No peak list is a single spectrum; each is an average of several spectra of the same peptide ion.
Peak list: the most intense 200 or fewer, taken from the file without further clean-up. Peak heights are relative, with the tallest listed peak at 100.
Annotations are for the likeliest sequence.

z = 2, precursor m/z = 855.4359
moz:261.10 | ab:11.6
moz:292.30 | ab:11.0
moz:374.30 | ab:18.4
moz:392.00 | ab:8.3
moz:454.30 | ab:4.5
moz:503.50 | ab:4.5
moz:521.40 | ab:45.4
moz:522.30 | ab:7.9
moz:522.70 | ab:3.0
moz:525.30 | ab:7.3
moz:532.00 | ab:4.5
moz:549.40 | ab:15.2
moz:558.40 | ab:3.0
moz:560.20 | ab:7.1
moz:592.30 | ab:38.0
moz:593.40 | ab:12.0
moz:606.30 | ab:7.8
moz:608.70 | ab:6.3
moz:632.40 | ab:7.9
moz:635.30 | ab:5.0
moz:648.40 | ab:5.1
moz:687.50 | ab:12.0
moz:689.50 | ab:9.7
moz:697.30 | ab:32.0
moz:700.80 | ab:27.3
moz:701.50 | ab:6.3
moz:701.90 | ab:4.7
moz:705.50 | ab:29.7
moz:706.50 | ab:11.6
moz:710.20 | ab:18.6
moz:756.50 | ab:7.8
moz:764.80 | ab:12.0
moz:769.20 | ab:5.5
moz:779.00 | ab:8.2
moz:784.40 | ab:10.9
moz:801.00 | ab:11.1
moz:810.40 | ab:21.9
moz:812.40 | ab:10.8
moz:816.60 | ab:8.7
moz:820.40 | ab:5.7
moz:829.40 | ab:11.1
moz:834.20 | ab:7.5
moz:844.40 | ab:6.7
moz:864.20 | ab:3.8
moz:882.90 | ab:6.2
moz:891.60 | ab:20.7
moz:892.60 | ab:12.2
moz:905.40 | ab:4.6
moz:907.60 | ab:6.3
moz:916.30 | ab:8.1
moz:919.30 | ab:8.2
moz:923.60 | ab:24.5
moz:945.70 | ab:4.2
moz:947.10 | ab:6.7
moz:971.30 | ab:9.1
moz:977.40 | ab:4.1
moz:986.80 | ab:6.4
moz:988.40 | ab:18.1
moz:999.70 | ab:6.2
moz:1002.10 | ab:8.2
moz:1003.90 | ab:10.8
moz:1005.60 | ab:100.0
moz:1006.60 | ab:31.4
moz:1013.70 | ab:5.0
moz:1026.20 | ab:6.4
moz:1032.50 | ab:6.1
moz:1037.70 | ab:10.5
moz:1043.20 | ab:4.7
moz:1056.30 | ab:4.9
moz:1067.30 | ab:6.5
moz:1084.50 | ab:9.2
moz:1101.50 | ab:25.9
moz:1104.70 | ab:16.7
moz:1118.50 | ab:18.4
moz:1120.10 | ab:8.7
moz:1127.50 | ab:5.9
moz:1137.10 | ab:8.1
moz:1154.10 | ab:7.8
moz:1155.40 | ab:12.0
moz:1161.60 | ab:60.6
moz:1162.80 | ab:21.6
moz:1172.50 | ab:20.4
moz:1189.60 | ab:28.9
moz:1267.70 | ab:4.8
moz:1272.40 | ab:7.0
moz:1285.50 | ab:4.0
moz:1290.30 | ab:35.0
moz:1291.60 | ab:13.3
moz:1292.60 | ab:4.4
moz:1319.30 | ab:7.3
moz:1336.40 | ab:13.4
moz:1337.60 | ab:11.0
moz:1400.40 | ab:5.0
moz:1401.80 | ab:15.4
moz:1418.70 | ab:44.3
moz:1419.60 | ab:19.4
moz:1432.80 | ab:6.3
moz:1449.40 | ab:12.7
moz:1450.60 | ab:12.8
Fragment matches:
261.10 → y_2
374.30 → y_3
521.40 → y_4
592.30 → y_5
891.60 → y_7
1005.60 → y_8
1104.70 → y_9
1161.60 → y_10
1418.70 → y_12
710.20 → y_12^2+
292.30 → b_2
549.40 → b_4
606.30 → b_5
1118.50 → b_9
1189.60 → b_10
1401.80 → y_12-NH3
988.40 → b_8-NH3
1101.50 → b_9-NH3
1172.50 → b_10-NH3
1432.80 → b_12-NH3
687.50 → y_6-H2O or b_6-H2O
705.50 → y_6 or b_6
522.30 → y_4 isotope
593.40 → y_5 isotope
892.60 → y_7 isotope
1006.60 → y_8 isotope
1419.60 → y_12 isotope
Likeliest peptide: YQQEGVNWLAFLNK (99%)
Modified residues: none
Chemical formula: C80H116N20O22
Monoisotopic mass: 1708.8573 Da
Share of listed intensity explained: 51%
Species: Schizosaccharomyces pombe
Order not shown by the fragments: Y1-Q2, Q3-E4, W8-L9, N13-K14

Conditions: This one is from Schizosaccharomyces pombe. Ion dissociation was performed by CID. Fragment masses are of low resolution, good to about 0.5 m/z.